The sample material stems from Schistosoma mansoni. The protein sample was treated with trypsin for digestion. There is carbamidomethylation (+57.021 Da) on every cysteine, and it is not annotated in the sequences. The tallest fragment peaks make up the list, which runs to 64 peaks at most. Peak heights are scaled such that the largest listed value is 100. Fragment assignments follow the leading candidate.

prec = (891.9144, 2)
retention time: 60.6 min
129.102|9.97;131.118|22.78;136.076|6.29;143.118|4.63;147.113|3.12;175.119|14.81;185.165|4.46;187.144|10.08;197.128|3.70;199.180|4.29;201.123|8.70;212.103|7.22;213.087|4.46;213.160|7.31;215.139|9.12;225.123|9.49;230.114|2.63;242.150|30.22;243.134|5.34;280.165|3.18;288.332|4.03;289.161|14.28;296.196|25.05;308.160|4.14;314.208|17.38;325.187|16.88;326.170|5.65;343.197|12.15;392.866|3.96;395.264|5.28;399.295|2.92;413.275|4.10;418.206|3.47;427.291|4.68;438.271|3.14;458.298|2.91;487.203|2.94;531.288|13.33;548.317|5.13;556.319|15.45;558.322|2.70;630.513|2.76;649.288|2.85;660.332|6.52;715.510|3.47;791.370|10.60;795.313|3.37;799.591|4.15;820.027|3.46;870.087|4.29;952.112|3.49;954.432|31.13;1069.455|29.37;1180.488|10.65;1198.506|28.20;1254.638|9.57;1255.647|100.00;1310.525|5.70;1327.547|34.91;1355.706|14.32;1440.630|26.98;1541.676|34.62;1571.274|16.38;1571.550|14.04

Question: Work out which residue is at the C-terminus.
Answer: Arginine, i.e. R.

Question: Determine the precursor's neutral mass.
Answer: By the relation M = (m/z − 1.00728) × 2, M is 1781.814 Da.

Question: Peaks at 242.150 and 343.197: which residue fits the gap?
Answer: Subtraction gives 101.047, which matches the residue mass of threonine (T) (101.048).

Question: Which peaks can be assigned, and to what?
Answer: 175.119 -> y(1) +R, 289.161 -> y(2) +N, 418.206 -> y(3) +E, 531.288 -> y(4) +L, 660.332 -> y(5) +E, 791.370 -> y(6) +M, 954.432 -> y(7) +Y, 1069.455 -> y(8) +D, 1198.506 -> y(9) +E, 1327.547 -> y(10) +E, 1440.630 -> y(11) +L, 1541.676 -> y(12) +T, 242.150 -> b(2) +LQ, 343.197 -> b(3) +T, 1180.488 -> y(9)-H2O, 1310.525 -> y(10)-NH3, 225.123 -> b(2)-NH3, 325.187 -> b(3)-H2O, 326.170 -> b(3)-NH3, 438.271 -> b(4)-H2O, 187.144 -> internal TL-CO, 197.128 -> internal TL-H2O, 212.103 -> internal QT-H2O, 215.139 -> internal TL, 230.114 -> internal QT, 243.134 -> internal LE, 487.203 -> internal LEED, 136.076 -> imm. Y

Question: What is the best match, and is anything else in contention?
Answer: LQTLEEDYMELENR
Probability: 99%
Could also be: none close
Probable co-eluting peptide: LSLIVPSGENLTPGINR/2 at m/z 890.50, with 201.123 -> b(2), 314.208 -> b(3), 427.291 -> b(4), 556.319 -> y(5), 1254.638 -> y(12)